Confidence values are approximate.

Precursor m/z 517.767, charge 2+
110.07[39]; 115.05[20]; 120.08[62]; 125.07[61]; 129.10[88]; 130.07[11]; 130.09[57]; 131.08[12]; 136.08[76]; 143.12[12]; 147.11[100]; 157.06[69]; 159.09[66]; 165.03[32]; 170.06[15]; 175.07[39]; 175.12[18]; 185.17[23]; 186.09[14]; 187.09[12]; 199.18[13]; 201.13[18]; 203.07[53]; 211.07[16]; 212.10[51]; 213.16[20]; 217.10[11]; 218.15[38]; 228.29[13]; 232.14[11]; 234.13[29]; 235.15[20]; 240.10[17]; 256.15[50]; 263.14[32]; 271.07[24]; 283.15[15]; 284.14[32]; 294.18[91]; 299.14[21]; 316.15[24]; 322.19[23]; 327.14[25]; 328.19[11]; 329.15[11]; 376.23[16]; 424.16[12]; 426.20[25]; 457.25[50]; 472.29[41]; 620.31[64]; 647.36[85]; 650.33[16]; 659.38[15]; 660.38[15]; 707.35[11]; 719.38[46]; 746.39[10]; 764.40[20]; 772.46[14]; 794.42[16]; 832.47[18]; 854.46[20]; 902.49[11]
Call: SDIVYYFK
How sure: confident, 99%
Not ruled out: nothing close
Elemental formula: C51H71N9O14; Calculated mass: 1033.5120 Da; Intensity explained: 41%; Cleavages seen: 6 of 7; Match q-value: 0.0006; Source protein: Leprecan-like alpha-helical domain-containing protein (A0A8R2DP18); Protein positions: 332-339; Taxon: Bombyx mori
Labelled peaks: 120.08 = imm F; 129.10 = y1-H2O+; 130.09 = y1-NH3+; 136.08 = imm Y; 147.11 = y1+; 175.07 = a2+; 203.07 = b2+; 294.18 = y2+; 316.15 = b3+; 328.19 = internal DIV; 376.23 = internal IVY; 426.20 = internal VYY; 457.25 = y3+; 620.31 = y4+; 719.38 = y5+; 832.47 = y6+

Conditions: The sample was obtained from Bombyx mori. Experimental condition: material: whole animal; time: egg, freshly laid (white); stage: egg. Protease: trypsin. MS/MS on Orbitrap Exploris 480, fragmentation by HCD.